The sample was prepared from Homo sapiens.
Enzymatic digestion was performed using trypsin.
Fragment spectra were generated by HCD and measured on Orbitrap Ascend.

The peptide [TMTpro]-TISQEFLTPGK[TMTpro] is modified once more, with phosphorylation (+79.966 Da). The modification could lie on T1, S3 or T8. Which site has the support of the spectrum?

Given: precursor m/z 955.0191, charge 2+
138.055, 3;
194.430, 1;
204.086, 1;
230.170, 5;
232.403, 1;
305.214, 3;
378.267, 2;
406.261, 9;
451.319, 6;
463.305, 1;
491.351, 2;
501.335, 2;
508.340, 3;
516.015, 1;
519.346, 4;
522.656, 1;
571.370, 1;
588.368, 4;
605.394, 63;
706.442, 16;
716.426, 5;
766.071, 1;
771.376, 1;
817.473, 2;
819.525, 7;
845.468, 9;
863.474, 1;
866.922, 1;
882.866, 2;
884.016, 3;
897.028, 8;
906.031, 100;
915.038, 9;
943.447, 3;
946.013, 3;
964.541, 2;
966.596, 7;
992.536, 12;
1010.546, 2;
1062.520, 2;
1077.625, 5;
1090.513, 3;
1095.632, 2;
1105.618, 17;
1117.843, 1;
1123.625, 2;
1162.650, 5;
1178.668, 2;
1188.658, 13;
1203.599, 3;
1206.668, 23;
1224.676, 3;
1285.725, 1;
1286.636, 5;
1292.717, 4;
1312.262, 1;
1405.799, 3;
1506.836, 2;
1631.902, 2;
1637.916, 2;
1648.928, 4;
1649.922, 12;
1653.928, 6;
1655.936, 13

It sits on S3: [TMTpro]-TIS[Phospho]QEFLTPGK[TMTpro]. b1+ at 406.261 and b2+ at 519.346: consistent with S3, not with T1. S3 accounts for y4+ at 706.442, y5+ at 819.525 and y6+ at 966.596, which T8 cannot do.

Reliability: 0.99
Explained peaks: 305.214 [intact tag], 378.267 [a1+], 406.261 [b1+], 451.319 [y1+], 491.351 [a2+], 501.335 [b2-H2O+], 508.340 [y2+], 519.346 [b2+], 588.368 [b3-H3PO4+], 605.394 [y3+], 706.442 [y4+], 716.426 [b4-H3PO4+], 819.525 [y5+], 845.468 [b5-H3PO4+], 906.031 [precursor-H3PO4++], 943.447 [b5+], 946.013 [precursor-H2O++], 966.596 [y6+], 992.536 [b6-H3PO4+], 1062.520 [a6+], 1077.625 [y7-H2O+], 1090.513 [b6+], 1095.632 [y7+], 1105.618 [b7-H3PO4+], 1203.599 [b7+], 1206.668 [b8-H3PO4+], 1286.636 [b8-H2O+], 1292.717 [y9-H3PO4+], 1405.799 [y10-H3PO4+]